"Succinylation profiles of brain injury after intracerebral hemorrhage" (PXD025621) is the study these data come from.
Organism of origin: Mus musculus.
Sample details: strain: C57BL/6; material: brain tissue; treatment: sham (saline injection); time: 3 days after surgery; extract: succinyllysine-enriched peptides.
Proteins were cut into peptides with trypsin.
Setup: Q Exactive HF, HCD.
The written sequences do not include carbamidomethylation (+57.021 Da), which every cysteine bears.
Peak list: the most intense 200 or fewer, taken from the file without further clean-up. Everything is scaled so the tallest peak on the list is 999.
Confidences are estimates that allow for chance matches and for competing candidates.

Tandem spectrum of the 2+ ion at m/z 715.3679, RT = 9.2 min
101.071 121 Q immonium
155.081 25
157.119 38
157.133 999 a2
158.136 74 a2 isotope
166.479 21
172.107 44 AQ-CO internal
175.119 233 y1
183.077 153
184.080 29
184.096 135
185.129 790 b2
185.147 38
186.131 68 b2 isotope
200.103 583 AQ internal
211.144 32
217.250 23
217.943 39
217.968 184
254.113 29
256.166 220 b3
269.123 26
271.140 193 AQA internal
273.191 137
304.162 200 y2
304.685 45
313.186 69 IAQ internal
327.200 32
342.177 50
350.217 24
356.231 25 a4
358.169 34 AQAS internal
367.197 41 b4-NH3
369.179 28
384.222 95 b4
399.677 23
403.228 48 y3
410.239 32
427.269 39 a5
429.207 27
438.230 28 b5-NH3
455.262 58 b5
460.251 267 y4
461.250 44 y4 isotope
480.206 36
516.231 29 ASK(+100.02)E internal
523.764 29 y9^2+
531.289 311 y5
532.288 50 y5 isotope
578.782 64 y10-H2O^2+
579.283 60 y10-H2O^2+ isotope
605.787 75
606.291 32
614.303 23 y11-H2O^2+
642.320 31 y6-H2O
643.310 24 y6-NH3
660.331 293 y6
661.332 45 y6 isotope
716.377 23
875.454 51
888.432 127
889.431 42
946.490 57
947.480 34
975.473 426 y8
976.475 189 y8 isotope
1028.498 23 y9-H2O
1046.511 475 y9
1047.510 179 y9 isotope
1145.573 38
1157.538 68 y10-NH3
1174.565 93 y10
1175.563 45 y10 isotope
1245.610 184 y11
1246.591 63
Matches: {"AIAQASK(+100.02)EAGVER": "99%"}
Mods: succinylation on K7
Elemental formula: C59H100N18O23
Monoisotopic mass: 1428.7209 Da
Mass error: +0.3 ppm
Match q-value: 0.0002
Organism: Mus musculus
Measured neutral mass: 1428.721 Da